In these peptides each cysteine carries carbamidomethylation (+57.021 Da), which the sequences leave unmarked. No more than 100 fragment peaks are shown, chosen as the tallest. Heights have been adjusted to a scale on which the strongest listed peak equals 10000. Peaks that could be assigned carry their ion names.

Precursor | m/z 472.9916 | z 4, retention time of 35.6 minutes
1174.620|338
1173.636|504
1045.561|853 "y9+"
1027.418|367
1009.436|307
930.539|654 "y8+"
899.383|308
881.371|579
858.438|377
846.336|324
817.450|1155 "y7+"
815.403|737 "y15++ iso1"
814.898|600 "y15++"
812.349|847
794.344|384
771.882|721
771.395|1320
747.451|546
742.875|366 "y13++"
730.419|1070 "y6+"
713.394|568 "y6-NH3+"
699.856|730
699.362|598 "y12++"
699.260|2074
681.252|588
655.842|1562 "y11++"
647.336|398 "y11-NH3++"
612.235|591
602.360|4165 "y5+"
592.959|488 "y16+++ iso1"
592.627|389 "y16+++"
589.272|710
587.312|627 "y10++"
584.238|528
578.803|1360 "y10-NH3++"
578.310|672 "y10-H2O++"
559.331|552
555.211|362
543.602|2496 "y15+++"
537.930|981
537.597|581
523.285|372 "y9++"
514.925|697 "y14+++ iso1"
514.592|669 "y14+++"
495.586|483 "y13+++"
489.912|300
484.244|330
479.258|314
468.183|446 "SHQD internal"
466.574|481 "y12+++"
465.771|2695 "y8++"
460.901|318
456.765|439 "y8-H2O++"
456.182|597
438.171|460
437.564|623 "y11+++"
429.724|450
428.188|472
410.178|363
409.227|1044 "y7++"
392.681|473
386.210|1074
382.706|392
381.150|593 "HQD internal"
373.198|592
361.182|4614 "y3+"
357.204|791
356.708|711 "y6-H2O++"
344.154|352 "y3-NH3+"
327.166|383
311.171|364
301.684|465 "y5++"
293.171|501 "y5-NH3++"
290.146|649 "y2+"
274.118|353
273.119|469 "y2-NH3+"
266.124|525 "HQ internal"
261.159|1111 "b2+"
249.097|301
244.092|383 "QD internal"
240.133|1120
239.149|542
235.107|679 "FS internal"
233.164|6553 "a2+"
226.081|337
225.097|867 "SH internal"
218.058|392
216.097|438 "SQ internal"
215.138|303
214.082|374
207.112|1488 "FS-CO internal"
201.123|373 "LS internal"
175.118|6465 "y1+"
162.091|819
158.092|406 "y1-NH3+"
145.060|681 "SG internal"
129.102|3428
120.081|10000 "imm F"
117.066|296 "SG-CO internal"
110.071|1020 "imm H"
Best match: IFSGSSHQDLSQKIADR (confidence 0.99)
Precursor mass error: -3.5 ppm; Explained intensity: 69%; Measured neutral mass: 1887.937 Da; Residues whose order the peaks leave open: K13-I14

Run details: Taxonomy: Homo sapiens. Digestion enzyme: trypsin. Fragmentation | HCD.